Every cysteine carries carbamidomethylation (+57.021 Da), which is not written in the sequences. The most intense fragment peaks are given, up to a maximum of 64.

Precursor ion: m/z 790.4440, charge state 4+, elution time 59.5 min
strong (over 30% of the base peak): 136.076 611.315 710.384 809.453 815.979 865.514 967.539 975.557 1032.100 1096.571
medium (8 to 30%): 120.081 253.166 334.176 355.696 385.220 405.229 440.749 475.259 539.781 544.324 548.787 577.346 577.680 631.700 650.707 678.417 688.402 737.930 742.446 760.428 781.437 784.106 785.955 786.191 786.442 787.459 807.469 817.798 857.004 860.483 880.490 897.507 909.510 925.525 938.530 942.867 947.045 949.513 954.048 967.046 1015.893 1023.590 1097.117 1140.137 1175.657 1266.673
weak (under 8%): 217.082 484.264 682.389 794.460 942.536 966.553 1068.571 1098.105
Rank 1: LRDPEVVASELGYVFQAITLTRQRLAGR
Confidence: near certain, 99%
Could also be: nothing close
Elemental formula: C140H232N42O41
Precursor mass error: +3.4 ppm
Bond coverage: 14 of 27
Protein's organism: Homo sapiens
Order not shown by the fragments: R2-D3, P4-E5, A17-R28
Annotated peaks: 120.081 (imm(F)), 136.076 (imm(Y)), 217.082 (int SE), 253.166 (b2-NH3), 334.176 (int LGY), 355.696 (b6 2+), 385.220 (b3), 405.229 (b7 2+), 440.749 (b8 2+), 475.259 (b9-H2O 2+), 484.264 (b9 2+), 539.781 (b10-H2O 2+), 544.324 (y14 3+), 548.787 (b10 2+), 577.346 (y15 3+), 577.680 (y15 3+ isotope), 611.315 (b5), 631.700 (y16 3+), 650.707 (y17 3+), 678.417 (y12 2+), 682.389 (a6), 688.402 (y18 3+), 710.384 (b6), 742.446 (y13 2+), 760.428 (y20 3+), 784.106 (y21 3+), 786.191 (precursor-NH3 4+), 786.442 (precursor-NH3 4+ isotope), 807.469 (y14-NH3 2+), 809.453 (b7), 815.979 (y14 2+), 857.004 (y15-NH3 2+), 865.514 (y15 2+), 880.490 (b8), 925.525 (y25 3+), 938.530 (y16-NH3 2+), 947.045 (y16 2+), 949.513 (b9-H2O), 966.553 (y17-H2O 2+), 967.046 (y17-NH3 2+), 975.557 (y17 2+), 1015.893 (y27 3+), 1023.590 (y18-NH3 2+), 1032.100 (y18 2+), 1068.571 (a10), 1096.571 (b10), 1140.137 (y20 2+), 1175.657 (y21 2+), 1266.673 (b12)

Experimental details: Sample from Homo sapiens. enzyme=trypsin. Fragmented by HCD.